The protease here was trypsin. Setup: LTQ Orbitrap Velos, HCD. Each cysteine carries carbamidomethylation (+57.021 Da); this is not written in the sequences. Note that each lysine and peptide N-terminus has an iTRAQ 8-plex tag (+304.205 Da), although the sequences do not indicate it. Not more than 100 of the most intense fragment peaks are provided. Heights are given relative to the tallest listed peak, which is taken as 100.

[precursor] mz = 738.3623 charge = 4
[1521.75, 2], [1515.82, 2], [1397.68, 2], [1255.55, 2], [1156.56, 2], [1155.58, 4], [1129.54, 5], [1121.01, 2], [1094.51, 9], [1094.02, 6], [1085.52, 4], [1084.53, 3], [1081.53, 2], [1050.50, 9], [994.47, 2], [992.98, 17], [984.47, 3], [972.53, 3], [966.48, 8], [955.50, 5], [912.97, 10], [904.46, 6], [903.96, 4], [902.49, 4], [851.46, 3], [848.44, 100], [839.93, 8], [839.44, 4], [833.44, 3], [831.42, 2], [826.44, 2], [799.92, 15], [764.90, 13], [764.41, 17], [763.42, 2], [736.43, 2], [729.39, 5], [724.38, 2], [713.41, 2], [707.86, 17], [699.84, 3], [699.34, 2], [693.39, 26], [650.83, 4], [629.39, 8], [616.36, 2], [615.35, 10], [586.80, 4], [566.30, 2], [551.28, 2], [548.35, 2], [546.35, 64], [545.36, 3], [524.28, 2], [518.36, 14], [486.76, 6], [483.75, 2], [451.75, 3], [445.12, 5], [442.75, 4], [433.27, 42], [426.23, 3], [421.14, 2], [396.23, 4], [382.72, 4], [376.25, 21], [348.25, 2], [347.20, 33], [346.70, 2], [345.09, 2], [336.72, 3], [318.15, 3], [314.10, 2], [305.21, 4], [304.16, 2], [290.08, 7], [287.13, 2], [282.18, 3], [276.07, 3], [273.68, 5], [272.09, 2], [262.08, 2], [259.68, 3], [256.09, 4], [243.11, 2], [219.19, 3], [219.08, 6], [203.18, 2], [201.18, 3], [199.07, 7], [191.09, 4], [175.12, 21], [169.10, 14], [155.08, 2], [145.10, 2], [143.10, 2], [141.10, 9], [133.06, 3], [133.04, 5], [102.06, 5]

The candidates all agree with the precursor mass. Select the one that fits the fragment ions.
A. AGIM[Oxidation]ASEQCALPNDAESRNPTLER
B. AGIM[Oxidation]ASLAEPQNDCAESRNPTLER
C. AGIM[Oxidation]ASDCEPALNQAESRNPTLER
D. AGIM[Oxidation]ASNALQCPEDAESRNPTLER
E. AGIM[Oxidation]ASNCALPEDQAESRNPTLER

C. b and y ions matched to peaks: 17 for A, 17 for B, 24 for C, 17 for D and 18 for E.

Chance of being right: 99%
Ions assigned:
m/z 848.44: y15++
m/z 546.35: b3
m/z 433.27: b2
m/z 693.39: b4
m/z 376.25: b1
m/z 175.12: y1
m/z 992.98: y17++
m/z 707.86: y12++
m/z 799.92: y14++
m/z 518.36: a3
m/z 169.10: int(PA)
m/z 615.35: y5
m/z 912.97: y16++
m/z 141.10: int(PA-CO)
m/z 1094.51: y19++ isotope
m/z 1050.50: y18++
m/z 839.93: y15-NH3++
m/z 966.48: b7
m/z 629.39: b4-CH4SO
m/z 290.08: int(CE)
m/z 219.08: int(M[Oxidation]A)
m/z 486.76: y8++
m/z 1094.02: y19++
m/z 904.46: y16-NH3++
m/z 102.06: Imm-E
m/z 729.39: y6
m/z 133.04: Imm-C(cam)
m/z 1129.54: y20++
m/z 955.50: y8-NH3
m/z 902.49: b7-CH4SO
m/z 396.23: int(PALN)
m/z 650.83: y11++
m/z 586.80: y10++
m/z 903.96: y16-H2O++
m/z 839.44: y15-H2O++
m/z 191.09: int(M[Oxidation]A-CO)
m/z 305.21: cleaved tag
m/z 1155.58: y10-NH3
m/z 1085.52: y19-NH3++
m/z 426.23: int(NPTL)
m/z 984.47: y17-NH3++
m/z 972.53: y8
m/z 276.07: int(DC)
m/z 1084.53: y9-NH3
m/z 851.46: b6
m/z 833.44: b6-H2O
m/z 282.18: int(PAL)
m/z 699.84: y12-NH3++ isotope
m/z 318.15: int(GIM[Oxidation])
m/z 1121.01: y20-NH3++
m/z 699.34: y12-NH3++
m/z 304.16: y2
m/z 348.25: a1
m/z 421.14: int(M[Oxidation]ASD)
m/z 1397.68: y12-NH3
m/z 616.36: y5 isotope
m/z 551.28: y9++
m/z 262.08: int(CE-CO)
m/z 243.11: int(NQ)
m/z 1255.55: b9
m/z 1156.56: y10-NH3 isotope
m/z 287.13: y2-NH3
m/z 524.28: int(PALNQ)